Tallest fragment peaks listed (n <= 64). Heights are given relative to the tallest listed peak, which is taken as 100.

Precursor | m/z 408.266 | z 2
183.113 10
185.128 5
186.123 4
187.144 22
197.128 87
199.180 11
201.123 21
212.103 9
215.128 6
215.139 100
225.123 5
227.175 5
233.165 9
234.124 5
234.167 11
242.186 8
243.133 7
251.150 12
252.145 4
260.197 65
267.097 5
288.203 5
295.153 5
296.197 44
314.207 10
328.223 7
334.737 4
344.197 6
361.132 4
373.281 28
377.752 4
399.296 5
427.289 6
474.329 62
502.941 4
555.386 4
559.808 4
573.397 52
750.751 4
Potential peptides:
  EIVTLLK: 0.99
PTMs: none
Elemental formula: C38H70N8O11
Theoretical neutral mass: 814.5164 Da
From protein: UvrABC system protein C (uvrC, Q8KBI0)
Residues: 208-214
Residues the ladder does not order: E1-I2, L6-K7
Identified fragments:
- internal-VT-H2O, 183.113
- internal-LL-CO, 199.180
- internal-VT, 201.123
- a2, 215.139
- b2-H2O, 225.123
- internal-LL, 227.175
- y2-H2O, 242.186
- b2, 243.133
- y2, 260.197
- a3, 314.207
- internal-TLL, 328.223
- y6-H2O^2, 334.737
- y3, 373.281
- internal-IVTL, 427.289
- y4, 474.329
- y5-H2O, 555.386
- y5, 573.397

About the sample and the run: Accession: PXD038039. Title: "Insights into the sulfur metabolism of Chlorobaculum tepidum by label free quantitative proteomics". The sample derives from Chlorobaculum tepidum TLS. Recorded for this sample: material: whole cell lysate; time: 40 hours post incubation. Proteins were cut into peptides with trypsin. Fragmentation: HCD.